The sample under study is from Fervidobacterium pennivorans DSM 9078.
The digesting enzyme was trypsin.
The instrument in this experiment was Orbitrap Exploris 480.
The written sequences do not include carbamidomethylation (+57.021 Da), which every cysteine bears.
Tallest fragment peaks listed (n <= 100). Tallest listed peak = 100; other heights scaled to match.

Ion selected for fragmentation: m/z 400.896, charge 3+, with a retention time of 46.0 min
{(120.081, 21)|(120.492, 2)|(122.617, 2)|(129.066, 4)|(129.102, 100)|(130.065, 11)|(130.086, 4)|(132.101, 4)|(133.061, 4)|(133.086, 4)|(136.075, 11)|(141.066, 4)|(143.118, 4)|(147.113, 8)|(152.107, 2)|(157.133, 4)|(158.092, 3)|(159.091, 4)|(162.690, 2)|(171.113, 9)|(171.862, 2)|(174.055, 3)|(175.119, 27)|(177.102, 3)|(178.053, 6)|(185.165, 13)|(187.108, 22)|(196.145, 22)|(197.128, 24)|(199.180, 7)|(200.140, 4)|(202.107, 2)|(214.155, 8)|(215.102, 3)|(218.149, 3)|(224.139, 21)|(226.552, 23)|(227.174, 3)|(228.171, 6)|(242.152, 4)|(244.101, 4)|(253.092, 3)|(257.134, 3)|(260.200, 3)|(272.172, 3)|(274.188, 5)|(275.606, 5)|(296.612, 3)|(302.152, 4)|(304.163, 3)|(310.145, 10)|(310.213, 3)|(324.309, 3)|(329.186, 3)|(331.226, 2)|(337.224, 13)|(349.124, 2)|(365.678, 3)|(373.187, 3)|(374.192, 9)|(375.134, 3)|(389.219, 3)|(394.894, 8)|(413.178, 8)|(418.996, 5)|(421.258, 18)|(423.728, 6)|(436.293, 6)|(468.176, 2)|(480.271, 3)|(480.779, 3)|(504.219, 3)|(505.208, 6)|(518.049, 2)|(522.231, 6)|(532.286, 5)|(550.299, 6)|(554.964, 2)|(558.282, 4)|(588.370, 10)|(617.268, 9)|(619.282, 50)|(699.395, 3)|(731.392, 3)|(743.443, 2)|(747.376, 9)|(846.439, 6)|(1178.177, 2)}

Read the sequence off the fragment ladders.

Charge 3+ and m/z 400.896 put the neutral mass of the precursor at 1199.666 Da.

y ladder, starting at 19.018 for water plus a proton, read from the C-terminus:
y1 175.119: +156.101 = R
y2 304.163: +129.044 = E
y? 522.231: +218.068 = a gap, perhaps A + M(+15.99), or M + S
y? 619.282: +97.051 = P
y? 747.376: +128.094 = K
y? 846.439: +99.063 = V
The last y ion falls 354.23 short of MH+, which corresponds to a stretch that the mass alone does not identify

Sequence with mass gaps: {354.23}VKP{218.068}ER.

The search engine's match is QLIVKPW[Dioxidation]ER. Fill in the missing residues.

QLI weighs 354.227, for the gap of 354.23.
W[Dioxidation] weighs 218.069, for the gap of 218.068.
The whole peptide comes to 1199.666 Da, against 1199.666 measured.

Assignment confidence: good
Explained peaks:
  158.09 y1-NH3
  159.09 imm. W
  175.12 y1
  214.16 a2
  224.14 b2-H2O
  242.15 b2
  304.16 y2
  310.15 y4²⁺
  331.23 b6-H2O²⁺
  337.22 b3-H2O
  365.68 y5-NH3²⁺
  374.19 y5²⁺
  394.89 p-H2O³⁺
  423.73 y6²⁺
  436.29 b4-H2O
  480.27 y7²⁺
  504.22 y3-H2O
  505.21 y3-NH3
  522.23 y3
  619.28 y4
  747.38 y5
  846.44 y6